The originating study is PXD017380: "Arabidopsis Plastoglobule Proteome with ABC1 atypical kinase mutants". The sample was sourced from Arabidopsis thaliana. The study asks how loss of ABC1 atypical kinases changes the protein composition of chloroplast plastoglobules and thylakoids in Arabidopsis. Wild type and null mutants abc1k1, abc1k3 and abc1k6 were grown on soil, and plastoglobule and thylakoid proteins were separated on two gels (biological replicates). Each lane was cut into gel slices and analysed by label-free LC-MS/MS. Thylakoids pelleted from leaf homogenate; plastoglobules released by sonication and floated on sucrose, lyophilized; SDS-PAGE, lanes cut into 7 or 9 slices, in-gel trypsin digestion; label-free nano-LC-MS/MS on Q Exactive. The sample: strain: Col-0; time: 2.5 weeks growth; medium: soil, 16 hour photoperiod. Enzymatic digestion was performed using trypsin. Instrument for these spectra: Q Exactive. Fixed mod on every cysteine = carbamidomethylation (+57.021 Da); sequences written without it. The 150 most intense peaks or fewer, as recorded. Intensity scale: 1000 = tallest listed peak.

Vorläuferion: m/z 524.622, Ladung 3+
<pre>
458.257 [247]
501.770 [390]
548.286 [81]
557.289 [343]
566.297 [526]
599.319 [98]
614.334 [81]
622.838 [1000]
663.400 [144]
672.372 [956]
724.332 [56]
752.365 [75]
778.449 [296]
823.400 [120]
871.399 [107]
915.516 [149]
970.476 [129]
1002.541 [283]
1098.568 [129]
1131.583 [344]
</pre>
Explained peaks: {"778.45": "y7", "915.52": "y8 +H", "458.26": "y8++", "1002.54": "y9 +S", "501.77": "y9++", "1131.58": "y10 +E", "566.30": "y10++", "622.84": "y11++ +I", "672.37": "y12++ +V", "557.29": "y10-H2O++"}
Ranked matches:
#1 DLVIESHDAAFKVK (90%)
Mods: none | Molecular formula: C71H114N18O22 | Calculated mass: 1570.8355 Da | Backbone bonds with an ion: 6 of 13 | Order not fixed by the main ion series: D1-L2, D8-K14